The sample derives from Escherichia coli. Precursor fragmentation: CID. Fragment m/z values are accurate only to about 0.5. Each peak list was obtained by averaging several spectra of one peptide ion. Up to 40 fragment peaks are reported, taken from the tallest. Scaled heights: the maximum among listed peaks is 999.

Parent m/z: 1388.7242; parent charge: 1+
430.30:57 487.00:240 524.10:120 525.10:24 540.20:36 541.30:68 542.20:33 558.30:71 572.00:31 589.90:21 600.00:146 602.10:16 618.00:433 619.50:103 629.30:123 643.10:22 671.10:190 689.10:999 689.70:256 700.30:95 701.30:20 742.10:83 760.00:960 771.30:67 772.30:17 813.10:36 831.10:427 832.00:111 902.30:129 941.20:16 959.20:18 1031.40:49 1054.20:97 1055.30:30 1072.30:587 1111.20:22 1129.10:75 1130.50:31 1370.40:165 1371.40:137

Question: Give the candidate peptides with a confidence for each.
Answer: Q(-17.03)FVEMAAAQLGIK [high, 99%]

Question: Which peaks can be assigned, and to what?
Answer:
* 487.00 = b4
* 540.20 = y5-H2O
* 618.00 = b5
* 629.30 = y6
* 671.10 = b6-H2O
* 689.10 = b6
* 700.30 = y7
* 701.30 = y7 M+1
* 742.10 = b7-H2O
* 760.00 = b7
* 771.30 = y8
* 772.30 = y8 M+1
* 813.10 = b8-H2O
* 831.10 = b8
* 832.00 = b8 M+1
* 902.30 = y9
* 1031.40 = y10
* 1054.20 = b10-H2O
* 1055.30 = b10-H2O M+1
* 1072.30 = b10
* 1130.50 = y11
* 1370.40 = precursor-H2O